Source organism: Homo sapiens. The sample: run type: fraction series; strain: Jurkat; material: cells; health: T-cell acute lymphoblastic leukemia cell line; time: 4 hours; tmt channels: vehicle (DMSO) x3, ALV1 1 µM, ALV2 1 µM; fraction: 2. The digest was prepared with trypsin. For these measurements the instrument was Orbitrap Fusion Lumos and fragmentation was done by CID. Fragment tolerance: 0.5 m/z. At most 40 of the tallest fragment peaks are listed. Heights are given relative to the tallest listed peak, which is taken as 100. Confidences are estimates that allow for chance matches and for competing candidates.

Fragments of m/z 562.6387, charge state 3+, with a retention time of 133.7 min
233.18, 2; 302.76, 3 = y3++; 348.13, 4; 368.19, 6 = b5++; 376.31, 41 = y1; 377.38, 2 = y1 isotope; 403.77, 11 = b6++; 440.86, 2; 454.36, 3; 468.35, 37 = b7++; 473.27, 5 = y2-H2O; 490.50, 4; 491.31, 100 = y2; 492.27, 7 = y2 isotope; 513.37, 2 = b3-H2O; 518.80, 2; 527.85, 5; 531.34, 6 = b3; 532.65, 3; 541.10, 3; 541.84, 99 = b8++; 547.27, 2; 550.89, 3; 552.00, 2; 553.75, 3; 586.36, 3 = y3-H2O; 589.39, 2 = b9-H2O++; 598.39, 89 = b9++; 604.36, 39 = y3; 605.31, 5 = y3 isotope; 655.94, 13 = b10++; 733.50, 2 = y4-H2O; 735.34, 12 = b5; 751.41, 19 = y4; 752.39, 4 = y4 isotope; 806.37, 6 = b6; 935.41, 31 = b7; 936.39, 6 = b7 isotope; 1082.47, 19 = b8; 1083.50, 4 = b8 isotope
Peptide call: [TMT6plex]-MGIGM[Oxidation]AEFLDK[TMT6plex] (very strong, 98%)
Chemical formula: C69[13C]8H126N14[15N]2O21S2; Theoretical neutral mass: 1684.8934 Da; Precursor error: +0.5 ppm; Intensity explained: 94%; Bonds covered: 7 of 10; Species: Homo sapiens